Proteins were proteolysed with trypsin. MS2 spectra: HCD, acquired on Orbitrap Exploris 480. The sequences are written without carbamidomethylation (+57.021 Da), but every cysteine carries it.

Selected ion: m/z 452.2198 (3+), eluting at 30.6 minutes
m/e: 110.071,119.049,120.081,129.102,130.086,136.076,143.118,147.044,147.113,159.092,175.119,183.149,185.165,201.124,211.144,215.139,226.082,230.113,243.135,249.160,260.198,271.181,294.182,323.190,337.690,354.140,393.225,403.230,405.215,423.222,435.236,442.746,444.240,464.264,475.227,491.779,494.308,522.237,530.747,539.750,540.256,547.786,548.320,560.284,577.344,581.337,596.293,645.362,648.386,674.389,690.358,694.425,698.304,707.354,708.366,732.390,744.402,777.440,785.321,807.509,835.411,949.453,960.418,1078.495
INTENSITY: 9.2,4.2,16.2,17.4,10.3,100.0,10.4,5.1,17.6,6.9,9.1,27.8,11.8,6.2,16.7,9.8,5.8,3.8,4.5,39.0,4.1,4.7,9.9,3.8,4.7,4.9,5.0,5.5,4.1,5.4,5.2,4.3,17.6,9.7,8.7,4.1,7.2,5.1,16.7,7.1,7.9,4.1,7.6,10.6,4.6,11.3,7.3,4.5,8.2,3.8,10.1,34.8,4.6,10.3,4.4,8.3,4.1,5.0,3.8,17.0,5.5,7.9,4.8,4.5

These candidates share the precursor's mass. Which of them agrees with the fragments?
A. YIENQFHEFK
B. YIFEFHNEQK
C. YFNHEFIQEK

(A)

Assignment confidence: confident, 99%
Fragment matches: 136.076 immonium Y; 249.160 a2; 147.113 y1; 129.102 y1-H2O; 530.747 y8-H2O^2; 120.081 immonium F; 560.284 y4; 130.086 y1-NH3; 707.354 y5; 294.182 y2; 215.139 int(IE-CO); 110.071 immonium H; 475.227 y7^2; 949.453 y7; 540.256 y8^2 iso1; 596.293 y9^2; 539.750 y8^2; 835.411 y6; 423.222 y3; 522.237 b8-H2O^2; 243.135 int(IE); 1078.495 y8; 405.215 y3-H2O